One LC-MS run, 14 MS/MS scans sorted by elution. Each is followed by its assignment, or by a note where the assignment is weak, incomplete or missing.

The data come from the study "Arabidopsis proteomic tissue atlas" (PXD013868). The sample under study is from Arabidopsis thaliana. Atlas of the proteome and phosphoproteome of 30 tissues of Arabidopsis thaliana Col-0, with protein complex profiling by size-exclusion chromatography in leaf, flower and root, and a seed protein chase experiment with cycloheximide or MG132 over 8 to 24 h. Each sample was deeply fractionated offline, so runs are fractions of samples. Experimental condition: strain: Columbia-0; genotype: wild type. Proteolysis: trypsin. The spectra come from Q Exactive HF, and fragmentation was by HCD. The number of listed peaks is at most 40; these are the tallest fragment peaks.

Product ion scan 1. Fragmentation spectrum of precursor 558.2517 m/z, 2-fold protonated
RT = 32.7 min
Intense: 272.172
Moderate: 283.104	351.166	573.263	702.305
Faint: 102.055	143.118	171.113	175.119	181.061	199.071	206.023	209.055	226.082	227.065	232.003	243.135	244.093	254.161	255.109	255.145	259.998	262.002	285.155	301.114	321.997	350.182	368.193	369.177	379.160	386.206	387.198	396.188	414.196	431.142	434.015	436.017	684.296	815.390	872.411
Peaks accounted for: 175.12 is y1, 272.17 is y2, 387.20 is y3, 573.26 is y5, 702.31 is y6, 815.39 is y7, 872.41 is y8, 244.09 is b2, 301.11 is b3, 414.20 is b4, 254.16 is y2-H2O, 255.15 is y2-NH3, 684.30 is y6-H2O, 226.08 is b2-H2O, 227.07 is b2-NH3, 283.10 is b3-H2O, 396.19 is b4-H2O, 102.06 is a1, 386.21 is a4, 143.12 is internal GL-CO, 171.11 is internal GL, 243.14 is internal LE, 285.16 is internal NGL, 431.14 is internal EGED
Leading candidate: ENGLEGEDPR [secure]

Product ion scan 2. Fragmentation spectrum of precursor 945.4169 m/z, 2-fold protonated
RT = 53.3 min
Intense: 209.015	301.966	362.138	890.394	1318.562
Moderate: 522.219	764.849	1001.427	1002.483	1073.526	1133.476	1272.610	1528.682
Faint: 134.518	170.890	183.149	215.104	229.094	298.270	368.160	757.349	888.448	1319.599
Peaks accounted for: 522.22 is y4, 890.39 is y8, 1133.48 is y10, 1318.56 is y12, 1528.68 is y14, 764.85 is y14++, 215.10 is b2, 362.14 is b3, 757.35 is b7, 1001.43 is y9-NH3
Leading candidate: VDM[+15.9949]PLGQDQPAAEDEMK [probable]

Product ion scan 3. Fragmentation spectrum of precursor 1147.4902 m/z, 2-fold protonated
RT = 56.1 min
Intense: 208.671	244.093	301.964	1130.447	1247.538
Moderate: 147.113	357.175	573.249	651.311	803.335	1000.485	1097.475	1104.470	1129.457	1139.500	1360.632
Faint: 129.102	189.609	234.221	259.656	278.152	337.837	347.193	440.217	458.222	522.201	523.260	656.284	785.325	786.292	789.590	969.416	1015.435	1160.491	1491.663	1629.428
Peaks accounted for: 147.11 is y1, 278.15 is y2, 523.26 is y5, 651.31 is y6, 1160.49 is y10, 1247.54 is y11, 1360.63 is y12, 1491.66 is y13, 969.42 is y17++, 244.09 is b2, 357.18 is b3, 458.22 is b4, 803.34 is b7, 129.10 is y1-H2O, 440.22 is b4-H2O, 656.28 is b6-H2O, 785.33 is b7-H2O
Leading candidate: ENITSEEMISEENHQSSAMK [probable]

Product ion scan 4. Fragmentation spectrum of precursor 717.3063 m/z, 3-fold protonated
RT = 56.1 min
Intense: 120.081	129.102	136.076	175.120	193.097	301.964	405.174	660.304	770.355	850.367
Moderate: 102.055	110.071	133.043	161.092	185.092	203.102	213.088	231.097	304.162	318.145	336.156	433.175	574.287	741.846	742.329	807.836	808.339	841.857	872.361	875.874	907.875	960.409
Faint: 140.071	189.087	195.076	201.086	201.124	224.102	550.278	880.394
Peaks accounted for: 175.12 is y1, 304.16 is y2, 742.33 is y12++, 807.84 is y13++, 872.36 is y14++, 907.88 is y15++, 189.09 is b2, 336.16 is b3, 318.15 is b3-H2O, 161.09 is a2, 102.06 is immonium E, 120.08 is immonium F, 808.34 is y13++ 13C
Leading candidate: TSFAEMM[+15.9949]TDDVETSREER [favoured]; else TSFAEM[+15.9949]MTDDVETSREER [outside chance]
Same sequence; the site is what is uncertain.

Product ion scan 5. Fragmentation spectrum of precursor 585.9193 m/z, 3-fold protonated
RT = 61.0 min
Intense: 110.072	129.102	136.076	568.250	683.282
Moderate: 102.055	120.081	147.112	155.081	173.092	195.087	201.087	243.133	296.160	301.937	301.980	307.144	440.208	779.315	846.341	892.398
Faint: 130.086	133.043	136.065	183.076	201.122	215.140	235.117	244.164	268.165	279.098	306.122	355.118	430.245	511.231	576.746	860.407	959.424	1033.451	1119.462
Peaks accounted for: 147.11 is y1, 307.14 is y2, 511.23 is y4, 568.25 is y5, 683.28 is y6, 846.34 is y7, 959.42 is y8, 1119.46 is y9, 201.09 is b2, 129.10 is y1-H2O, 130.09 is y1-NH3, 183.08 is b2-H2O, 296.16 is b3-H2O, 779.32 is b7-H2O, 892.40 is b8-H2O, 102.06 is a1, 173.09 is a2, 195.09 is internal GH, 215.14 is internal LE-CO, 243.13 is internal LE, 279.10 is internal YD, 355.12 is internal GHC[+57.0215], 110.07 is immonium H, 120.08 is immonium F, 133.04 is immonium C(cam), 136.08 is immonium Y
Leading candidate: EALEGHC[+57.0215]IYDGGFC[+57.0215]K [secure]

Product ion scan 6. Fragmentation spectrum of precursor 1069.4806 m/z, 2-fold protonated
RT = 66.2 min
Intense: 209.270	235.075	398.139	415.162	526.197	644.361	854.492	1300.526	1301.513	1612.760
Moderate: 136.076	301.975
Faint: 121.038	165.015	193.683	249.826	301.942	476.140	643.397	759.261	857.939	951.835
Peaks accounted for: 644.36 is y6, 854.49 is y8, 1612.76 is y15, 235.08 is b2, 398.14 is b3, 526.20 is b4, 136.08 is immonium Y
Leading candidate: M[+15.9949]SYQPC[+57.0215]DAEGEPLPGTELK [probable]

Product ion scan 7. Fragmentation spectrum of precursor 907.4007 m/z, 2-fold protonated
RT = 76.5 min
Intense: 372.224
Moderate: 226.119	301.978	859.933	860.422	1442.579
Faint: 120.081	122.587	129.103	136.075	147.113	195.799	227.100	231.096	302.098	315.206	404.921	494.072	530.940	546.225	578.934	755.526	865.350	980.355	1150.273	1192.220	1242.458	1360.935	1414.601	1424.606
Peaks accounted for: 147.11 is y1, 372.22 is y3, 546.23 is b4, 865.35 is b7, 980.36 is b8, 1242.46 is b10, 1442.58 is b12, 129.10 is y1-H2O, 226.12 is internal PQ, 120.08 is immonium F, 136.08 is immonium Y
Leading candidate: [-17.0265]-QRYDFGDDFDTVPQK [probable]

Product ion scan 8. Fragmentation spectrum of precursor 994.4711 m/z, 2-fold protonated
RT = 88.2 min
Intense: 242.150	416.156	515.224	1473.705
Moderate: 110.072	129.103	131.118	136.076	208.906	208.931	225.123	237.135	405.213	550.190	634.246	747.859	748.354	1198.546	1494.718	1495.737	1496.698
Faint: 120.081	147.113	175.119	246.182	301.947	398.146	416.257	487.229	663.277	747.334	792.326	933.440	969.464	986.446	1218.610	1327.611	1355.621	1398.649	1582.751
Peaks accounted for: 147.11 is y1, 634.25 is y5, 747.33 is y6, 933.44 is y8, 1473.71 is y13, 416.16 is b3, 515.22 is b4, 129.10 is y1-H2O, 398.15 is b3-H2O, 487.23 is a4, 237.14 is internal HV, 110.07 is immonium H, 136.08 is immonium Y
Leading candidate: DYHVPAWSVSVLPDC[+57.0215]DK [probable]

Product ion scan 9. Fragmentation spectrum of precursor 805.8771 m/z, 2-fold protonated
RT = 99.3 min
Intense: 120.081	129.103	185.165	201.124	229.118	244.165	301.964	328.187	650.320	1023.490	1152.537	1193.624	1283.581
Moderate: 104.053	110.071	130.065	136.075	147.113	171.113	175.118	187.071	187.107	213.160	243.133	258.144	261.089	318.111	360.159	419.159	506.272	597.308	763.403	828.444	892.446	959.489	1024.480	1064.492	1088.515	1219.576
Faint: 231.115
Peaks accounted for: 147.11 is y1, 650.32 is y5, 763.40 is y6, 892.45 is y7, 1023.49 is y8, 1152.54 is y9, 1283.58 is y10, 229.12 is b2, 328.19 is b3, 129.10 is y1-H2O, 258.14 is y2-H2O, 828.44 is y7-CH4SO, 959.49 is y8-CH4SO, 1219.58 is y10-CH4SO, 201.12 is a2, 231.12 is internal VM, 243.13 is internal EI, 261.09 is internal ME, 360.16 is internal VME, 104.05 is immonium M
Leading candidate: LDVMEMEINM[+15.9949]LEK [secure]

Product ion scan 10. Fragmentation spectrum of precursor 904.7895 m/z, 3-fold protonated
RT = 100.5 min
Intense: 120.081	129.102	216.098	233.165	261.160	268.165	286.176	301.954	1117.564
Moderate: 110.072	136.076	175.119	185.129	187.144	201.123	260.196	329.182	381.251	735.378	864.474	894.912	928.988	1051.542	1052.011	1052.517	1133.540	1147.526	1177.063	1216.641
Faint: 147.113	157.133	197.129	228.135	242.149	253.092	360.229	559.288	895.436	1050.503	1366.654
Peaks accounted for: 147.11 is y1, 260.20 is y2, 1117.56 is y10, 559.29 is y10++, 1216.64 is y11, 928.99 is y19++, 1052.01 is y21++, 1133.54 is y22++, 1177.06 is y23++, 261.16 is b2, 360.23 is b3, 129.10 is y1-H2O, 233.17 is a2, 197.13 is internal VP, 228.14 is internal GGI, 120.08 is immonium F, 136.08 is immonium Y, 1052.52 is y21++ 13C
Leading candidate: FLVSYMDGGGGIGELVPTKDSDDVLK [probable]

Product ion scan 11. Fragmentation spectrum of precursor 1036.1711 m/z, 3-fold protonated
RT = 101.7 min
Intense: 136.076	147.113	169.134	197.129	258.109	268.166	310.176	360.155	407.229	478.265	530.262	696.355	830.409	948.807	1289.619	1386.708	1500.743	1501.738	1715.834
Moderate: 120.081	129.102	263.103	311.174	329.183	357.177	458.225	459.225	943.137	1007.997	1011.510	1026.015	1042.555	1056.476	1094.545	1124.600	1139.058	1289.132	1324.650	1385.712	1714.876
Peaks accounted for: 147.11 is y1, 310.18 is y2, 830.41 is y6, 1042.56 is y8, 696.36 is y11++, 1026.02 is y17++, 1094.55 is y18++, 1289.13 is y22++, 1324.65 is y23++, 948.81 is y25+++, 263.10 is b2, 360.16 is b3, 459.23 is b4, 530.26 is b5, 1056.48 is b10, 1139.06 is b21++, 129.10 is y1-H2O, 169.13 is internal PV-CO, 197.13 is internal PV, 268.17 is internal PVA, 120.08 is immonium F, 136.08 is immonium Y
Leading candidate: FDPVASSTNHPLFTSNPHDLVPFFEYK [probable]

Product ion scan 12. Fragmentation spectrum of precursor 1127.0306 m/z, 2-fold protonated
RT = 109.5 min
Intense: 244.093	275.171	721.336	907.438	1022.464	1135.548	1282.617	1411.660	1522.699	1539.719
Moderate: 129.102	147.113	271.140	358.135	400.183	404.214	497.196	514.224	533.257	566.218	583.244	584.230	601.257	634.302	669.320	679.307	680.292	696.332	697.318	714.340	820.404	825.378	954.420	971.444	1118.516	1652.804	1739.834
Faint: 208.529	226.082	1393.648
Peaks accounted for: 147.11 is y1, 275.17 is y3, 404.21 is y4, 533.26 is y5, 634.30 is y6, 721.34 is y7, 820.40 is y8, 907.44 is y9, 1022.46 is y10, 1135.55 is y11, 1282.62 is y12, 1411.66 is y13, 1539.72 is y14, 1652.80 is y15, 1739.83 is y16, 271.14 is b3, 400.18 is b4, 514.22 is b5, 601.26 is b6, 714.34 is b7, 971.44 is b9, 1118.52 is b10, 1393.65 is y13-H2O, 1522.70 is y14-NH3, 497.20 is b5-NH3, 583.24 is b6-H2O, 584.23 is b6-NH3, 696.33 is b7-H2O, 697.32 is b7-NH3, 825.38 is b8-NH3, 954.42 is b9-NH3, 129.10 is a2, 226.08 is internal NE-H2O, 244.09 is internal NE, 358.14 is internal NEN
Leading candidate: GVNENSIQEFLDSVSTEEGAK [secure]

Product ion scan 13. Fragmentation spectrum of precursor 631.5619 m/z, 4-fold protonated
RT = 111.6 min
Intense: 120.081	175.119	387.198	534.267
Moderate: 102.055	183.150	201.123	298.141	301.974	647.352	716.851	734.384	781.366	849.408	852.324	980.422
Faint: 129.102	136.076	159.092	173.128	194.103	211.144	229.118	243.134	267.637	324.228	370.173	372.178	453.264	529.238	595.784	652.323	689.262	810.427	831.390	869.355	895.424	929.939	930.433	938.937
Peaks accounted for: 175.12 is y1, 387.20 is y3, 194.10 is y3++, 534.27 is y4, 267.64 is y4++, 647.35 is y5, 734.38 is y6, 849.41 is y7, 529.24 is b4, 689.26 is b5, 852.32 is b6, 980.42 is b7, 595.78 is b9++, 652.32 is b10++, 716.85 is b11++, 781.37 is b12++, 895.42 is b14++, 938.94 is b15++, 370.17 is y3-NH3, 831.39 is y7-H2O, 929.94 is b15-H2O++, 930.43 is b15-NH3++, 102.06 is a1, 173.13 is internal SL-CO, 183.15 is internal PI-CO, 201.12 is internal SL, 211.14 is internal PI, 229.12 is internal LD, 243.13 is internal LE, 324.23 is internal PIL, 372.18 is internal LEE, 120.08 is immonium F, 136.08 is immonium Y
Leading candidate: ERDQC[+57.0215]YKPILEELDSLFPDR [secure]

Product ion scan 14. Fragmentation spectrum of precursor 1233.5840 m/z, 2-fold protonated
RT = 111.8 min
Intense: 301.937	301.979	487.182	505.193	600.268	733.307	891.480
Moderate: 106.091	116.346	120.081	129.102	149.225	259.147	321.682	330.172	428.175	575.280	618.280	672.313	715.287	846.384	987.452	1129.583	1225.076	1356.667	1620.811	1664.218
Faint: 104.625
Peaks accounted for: 891.48 is y7, 1129.58 is y9, 1620.81 is y13, 505.19 is b4, 618.28 is b5, 733.31 is b6, 846.38 is b7, 129.10 is y1-H2O, 487.18 is b4-H2O, 600.27 is b5-H2O, 715.29 is b6-H2O, 1225.08 is precursor-NH3++, 120.08 is immonium F
Leading candidate: [-17.0265]-QYETLDLFTNETHPQFQLMK [probable]